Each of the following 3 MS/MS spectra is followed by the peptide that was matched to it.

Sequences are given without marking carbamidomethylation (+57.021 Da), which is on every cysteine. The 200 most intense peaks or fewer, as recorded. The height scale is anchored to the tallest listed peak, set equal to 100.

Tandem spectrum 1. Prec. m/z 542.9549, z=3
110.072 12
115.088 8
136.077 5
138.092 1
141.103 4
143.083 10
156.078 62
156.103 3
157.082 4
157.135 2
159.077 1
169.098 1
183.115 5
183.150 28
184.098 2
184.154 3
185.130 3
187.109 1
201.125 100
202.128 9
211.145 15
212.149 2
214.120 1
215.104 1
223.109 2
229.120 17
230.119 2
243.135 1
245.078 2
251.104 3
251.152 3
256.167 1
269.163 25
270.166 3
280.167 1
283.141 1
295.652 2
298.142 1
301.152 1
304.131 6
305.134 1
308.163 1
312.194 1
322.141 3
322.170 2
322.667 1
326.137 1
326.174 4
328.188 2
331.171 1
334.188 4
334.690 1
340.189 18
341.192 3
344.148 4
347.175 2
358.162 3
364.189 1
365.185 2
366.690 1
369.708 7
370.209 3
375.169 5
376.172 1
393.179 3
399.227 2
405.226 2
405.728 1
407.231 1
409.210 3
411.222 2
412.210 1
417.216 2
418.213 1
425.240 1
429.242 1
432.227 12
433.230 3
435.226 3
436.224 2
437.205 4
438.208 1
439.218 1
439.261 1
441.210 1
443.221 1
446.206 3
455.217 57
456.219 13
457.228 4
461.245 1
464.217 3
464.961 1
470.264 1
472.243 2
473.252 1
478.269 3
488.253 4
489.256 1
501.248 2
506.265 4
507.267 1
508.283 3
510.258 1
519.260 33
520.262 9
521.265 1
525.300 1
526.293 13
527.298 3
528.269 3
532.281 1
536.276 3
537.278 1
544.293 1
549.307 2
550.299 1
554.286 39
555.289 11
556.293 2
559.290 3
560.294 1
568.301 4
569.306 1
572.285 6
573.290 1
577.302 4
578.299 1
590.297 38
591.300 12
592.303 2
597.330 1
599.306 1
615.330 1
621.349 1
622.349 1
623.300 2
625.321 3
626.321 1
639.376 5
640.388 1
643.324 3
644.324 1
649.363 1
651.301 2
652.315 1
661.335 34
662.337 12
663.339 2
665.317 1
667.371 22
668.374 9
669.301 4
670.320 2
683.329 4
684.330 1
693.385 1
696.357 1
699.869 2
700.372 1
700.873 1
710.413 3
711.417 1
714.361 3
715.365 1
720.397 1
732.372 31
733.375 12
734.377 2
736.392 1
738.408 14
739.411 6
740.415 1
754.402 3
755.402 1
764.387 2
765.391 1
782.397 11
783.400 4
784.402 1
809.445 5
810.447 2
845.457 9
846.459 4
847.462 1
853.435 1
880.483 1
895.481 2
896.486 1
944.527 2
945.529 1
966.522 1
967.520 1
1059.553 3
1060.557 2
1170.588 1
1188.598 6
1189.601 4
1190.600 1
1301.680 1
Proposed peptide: DLPIEDVLAAASYLH [near certain]
Identified fragments: y_1 at 156.078, y_2 at 269.163, y_3 at 432.227, y_4 at 519.260, y_5 at 590.297, y_5^2 at 295.652, y_6 at 661.335, y_6^2 at 331.171, y_7 at 732.372, y_7^2 at 366.690, y_8 at 845.457, y_9 at 944.527, y_10 at 1059.553, y_11 at 1188.598, y_12 at 1301.680, y_13^2 at 699.869, b_2 at 229.120, b_3 at 326.174, b_4 at 439.261, b_5 at 568.301, b_6 at 683.329, b_7 at 782.397, b_8 at 895.481, b_9 at 966.522, y_2-H2O at 251.152, y_4-H2O at 501.248, y_5-H2O at 572.285, y_6-H2O at 643.324, y_7-H2O at 714.361, y_11-H2O at 1170.588, b_3-H2O at 308.163, b_6-H2O at 665.317, b_7-H2O at 764.387, a_2 at 201.125, a_7 at 754.402, internal AA-CO at 115.088, internal AA at 143.083, internal LA-CO at 157.135, internal AS at 159.077, internal LP-CO at 183.150, internal LA at 185.130, internal DV-CO at 187.109, internal LP at 211.145, internal AAA at 214.120, internal DV at 215.104, internal SY-CO at 223.109, internal IE at 243.135, internal ED at 245.078, internal SY at 251.104, internal LAA at 256.167, internal AAAS at 301.152, internal ASY-H2O at 304.131, internal ASY at 322.141, internal EDV-H2O at 326.137, internal DVL at 328.188, internal PIE at 340.189, internal EDV at 344.148, internal IED at 358.162, internal SYL at 364.189, internal AASY at 393.179, internal DVLA at 399.227, internal ASYL at 435.226, internal PIED at 455.217, internal PIEDV at 554.286, internal PIEDVL at 667.371, imm(H) at 110.072, imm(Y) at 136.077, y_1 13C at 157.082, internal LP-CO 13C at 184.154, a_2 13C at 202.128, internal LP 13C at 212.149, y_2 13C at 270.166, internal ASY-H2O 13C at 305.134, internal PIE 13C at 341.192, y_3 13C at 433.230, internal PIED 13C at 456.219, y_4 13C at 520.262, y_4 13C2 at 521.265, internal PIEDV 13C at 555.289, internal PIEDV 13C2 at 556.293, b_5 13C at 569.306, y_5-H2O 13C at 573.290, y_5 13C at 591.300, y_5 13C2 at 592.303, y_6-H2O 13C at 644.324, y_6 13C at 662.337, y_6 13C2 at 663.339, internal PIEDVL 13C at 668.374, b_6 13C at 684.330, y_13^2 13C at 700.372, y_13^2 13C2 at 700.873, y_7-H2O 13C at 715.365, y_7 13C at 733.375, y_7 13C2 at 734.377, a_7 13C at 755.402, b_7-H2O 13C at 765.391, b_7 13C at 783.400, b_7 13C2 at 784.402, y_8 13C at 846.459, y_8 13C2 at 847.462, b_8 13C at 896.486, y_9 13C at 945.529, b_9 13C at 967.520, y_10 13C at 1060.557, y_11 13C at 1189.601, y_11 13C2 at 1190.600

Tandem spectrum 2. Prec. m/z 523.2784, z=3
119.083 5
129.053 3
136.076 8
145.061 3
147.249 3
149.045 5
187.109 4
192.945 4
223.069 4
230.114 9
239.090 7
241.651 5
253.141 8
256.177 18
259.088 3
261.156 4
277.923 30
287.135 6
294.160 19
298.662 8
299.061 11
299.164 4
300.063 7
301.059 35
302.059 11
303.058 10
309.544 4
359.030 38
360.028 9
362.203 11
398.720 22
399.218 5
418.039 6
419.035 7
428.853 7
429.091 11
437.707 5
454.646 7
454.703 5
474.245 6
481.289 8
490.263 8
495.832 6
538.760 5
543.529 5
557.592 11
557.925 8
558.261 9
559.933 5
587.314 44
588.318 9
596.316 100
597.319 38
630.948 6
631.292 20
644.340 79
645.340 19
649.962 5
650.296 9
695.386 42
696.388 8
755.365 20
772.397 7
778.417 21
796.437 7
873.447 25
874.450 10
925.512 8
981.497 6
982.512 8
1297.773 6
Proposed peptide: RVPQDVTQGPGATGGK [near certain]
Identified fragments: y_3 at 261.156, y_4 at 362.203, y_6 at 490.263, y_7 at 587.314, y_7^2 at 294.160, y_8 at 644.340, y_9 at 772.397, y_10 at 873.447, b_2 at 256.177, b_4 at 481.289, b_5 at 596.316, b_5^2 at 298.662, b_6 at 695.386, b_7 at 796.437, b_7^2 at 398.720, y_2-NH3 at 187.109, y_9-NH3 at 755.365, b_7-H2O at 778.417, internal TQ at 230.114, internal TQG at 287.135, b_5^2 13C at 299.164, b_7^2 13C at 399.218, y_7 13C at 588.318, b_5 13C at 597.319, y_8 13C at 645.340, b_6 13C at 696.388, y_10 13C at 874.450

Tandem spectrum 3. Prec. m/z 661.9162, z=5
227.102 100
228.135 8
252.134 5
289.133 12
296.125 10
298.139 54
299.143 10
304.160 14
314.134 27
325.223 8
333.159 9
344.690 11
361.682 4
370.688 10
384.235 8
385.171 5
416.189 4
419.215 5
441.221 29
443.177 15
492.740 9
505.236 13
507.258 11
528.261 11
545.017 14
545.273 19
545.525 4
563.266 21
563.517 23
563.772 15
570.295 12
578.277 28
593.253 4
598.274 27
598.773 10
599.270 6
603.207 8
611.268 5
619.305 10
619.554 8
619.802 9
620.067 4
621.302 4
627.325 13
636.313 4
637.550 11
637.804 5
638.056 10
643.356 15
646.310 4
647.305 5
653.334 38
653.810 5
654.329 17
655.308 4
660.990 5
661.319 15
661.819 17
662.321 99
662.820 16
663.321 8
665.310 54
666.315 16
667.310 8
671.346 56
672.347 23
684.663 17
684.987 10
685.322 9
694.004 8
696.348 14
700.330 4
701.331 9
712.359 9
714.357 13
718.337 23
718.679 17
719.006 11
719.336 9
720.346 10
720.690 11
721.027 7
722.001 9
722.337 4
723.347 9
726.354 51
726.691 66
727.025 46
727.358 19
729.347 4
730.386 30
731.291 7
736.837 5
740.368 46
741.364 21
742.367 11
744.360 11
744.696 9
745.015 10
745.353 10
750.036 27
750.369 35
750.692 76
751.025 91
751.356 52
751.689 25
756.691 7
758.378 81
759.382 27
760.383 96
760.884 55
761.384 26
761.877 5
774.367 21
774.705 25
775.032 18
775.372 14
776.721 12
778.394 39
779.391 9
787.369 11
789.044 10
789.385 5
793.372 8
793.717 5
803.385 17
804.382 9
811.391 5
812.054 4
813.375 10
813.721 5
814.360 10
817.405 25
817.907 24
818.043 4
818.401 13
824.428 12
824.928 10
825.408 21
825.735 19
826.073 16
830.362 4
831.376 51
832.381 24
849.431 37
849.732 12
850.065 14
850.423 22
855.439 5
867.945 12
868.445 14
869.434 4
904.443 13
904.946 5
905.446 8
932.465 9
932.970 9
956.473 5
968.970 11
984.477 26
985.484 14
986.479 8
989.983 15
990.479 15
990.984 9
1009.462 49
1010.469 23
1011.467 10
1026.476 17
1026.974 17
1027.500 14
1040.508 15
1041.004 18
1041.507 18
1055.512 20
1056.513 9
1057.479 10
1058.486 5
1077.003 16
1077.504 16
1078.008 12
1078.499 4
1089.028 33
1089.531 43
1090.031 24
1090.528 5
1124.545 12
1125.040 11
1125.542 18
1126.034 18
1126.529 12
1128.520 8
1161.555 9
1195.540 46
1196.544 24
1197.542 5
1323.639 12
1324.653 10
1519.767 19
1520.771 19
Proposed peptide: [Acetyl]-LREGTCPEAPTDECKPVKWCALSHHER [very likely]
Identified fragments: y_2 at 304.160, y_3 at 441.221, y_4 at 578.277, y_5 at 665.310, y_5^2 at 333.159, y_6 at 778.394, y_7 at 849.431, y_8 at 1009.462, y_8^2 at 505.236, y_9 at 1195.540, y_9^2 at 598.274, y_10 at 1323.639, y_12 at 1519.767, y_12^2 at 760.383, y_12^3 at 507.258, y_13^2 at 824.428, y_14^2 at 904.443, y_15^2 at 968.970, y_15^3 at 646.310, y_16^2 at 1026.476, y_16^3 at 684.663, y_17^2 at 1077.003, y_17^3 at 718.337, y_18^2 at 1125.542, y_18^3 at 750.692, y_19^3 at 774.367, y_21^3 at 849.732, y_5-H2O at 647.305, y_10-NH3^2 at 653.810, internal PTD-H2O at 296.125, internal PEA at 298.139, internal PTD at 314.134, internal KPV at 325.223, internal APTD at 385.171, internal PTDE at 443.177, internal PTDEC at 603.207, internal PEAPTD at 611.268, internal PVKWCA at 742.367, internal PEA 13C at 299.143, y_9^2 13C at 598.773, y_9^2 13C2 at 599.270, y_5 13C at 666.315, y_18^3 13C at 751.025, y_18^3 13C2 at 751.356, y_18^3 13C3 at 751.689, y_12^2 13C at 760.884, y_12^2 13C2 at 761.384, y_19^3 13C at 774.705, y_6 13C at 779.391, y_13^2 13C at 824.928, y_21^3 13C at 850.065, y_14^2 13C at 904.946, y_14^2 13C2 at 905.446, y_8 13C at 1010.469, y_8 13C2 at 1011.467, y_16^2 13C at 1026.974, y_17^2 13C at 1077.504, y_17^2 13C2 at 1078.008, y_18^2 13C at 1126.034, y_18^2 13C2 at 1126.529, y_9 13C at 1196.544, y_9 13C2 at 1197.542, y_10 13C at 1324.653, y_12 13C at 1520.771

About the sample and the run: Species: Homo sapiens. The fragmentation method was HCD.